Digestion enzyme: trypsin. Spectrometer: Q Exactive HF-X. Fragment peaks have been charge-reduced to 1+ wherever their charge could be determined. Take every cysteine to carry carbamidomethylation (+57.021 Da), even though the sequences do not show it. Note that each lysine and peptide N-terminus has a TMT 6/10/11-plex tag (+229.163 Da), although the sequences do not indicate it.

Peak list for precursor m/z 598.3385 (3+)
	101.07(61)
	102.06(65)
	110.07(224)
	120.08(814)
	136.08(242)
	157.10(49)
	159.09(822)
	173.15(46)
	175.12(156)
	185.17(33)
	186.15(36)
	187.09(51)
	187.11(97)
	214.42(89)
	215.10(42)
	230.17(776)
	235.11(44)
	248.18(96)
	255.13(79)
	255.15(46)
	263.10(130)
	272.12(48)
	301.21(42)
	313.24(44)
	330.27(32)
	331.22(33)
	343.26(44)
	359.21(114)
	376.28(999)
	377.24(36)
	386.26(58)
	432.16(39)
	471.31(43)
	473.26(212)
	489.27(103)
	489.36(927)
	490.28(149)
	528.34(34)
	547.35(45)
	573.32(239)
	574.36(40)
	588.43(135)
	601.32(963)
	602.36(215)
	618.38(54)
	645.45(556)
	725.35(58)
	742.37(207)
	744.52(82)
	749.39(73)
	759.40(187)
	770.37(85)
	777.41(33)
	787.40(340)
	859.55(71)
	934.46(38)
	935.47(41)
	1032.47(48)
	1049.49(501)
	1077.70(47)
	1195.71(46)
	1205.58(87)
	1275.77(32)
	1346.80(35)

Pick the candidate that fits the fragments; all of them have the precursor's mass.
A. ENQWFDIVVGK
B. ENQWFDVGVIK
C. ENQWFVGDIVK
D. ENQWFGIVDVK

Answer: B, ENQWFDVGVIK.

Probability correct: 99%
Fragment assignments: y1 = 376.28, y2 = 489.36, y3 = 588.43, y4 = 645.45, y5 = 744.52, y6 = 859.55, b1 = 359.21, b2 = 473.26, b3 = 601.32, b4 = 787.40, b5 = 934.46, b6 = 1049.49, b8 = 1205.58, b4-NH3 = 770.37, b6-NH3 = 1032.47, a1 = 331.22, a3 = 573.32, a4 = 759.40, internal VG = 157.10, internal DV-CO = 187.11, internal DV = 215.10, internal FD-CO = 235.11, internal FD = 263.10, internal DVG = 272.12, imm. Q = 101.07, imm. E = 102.06, imm. F = 120.08, imm. W = 159.09, whole tag = 230.17, b5 iso1 = 935.47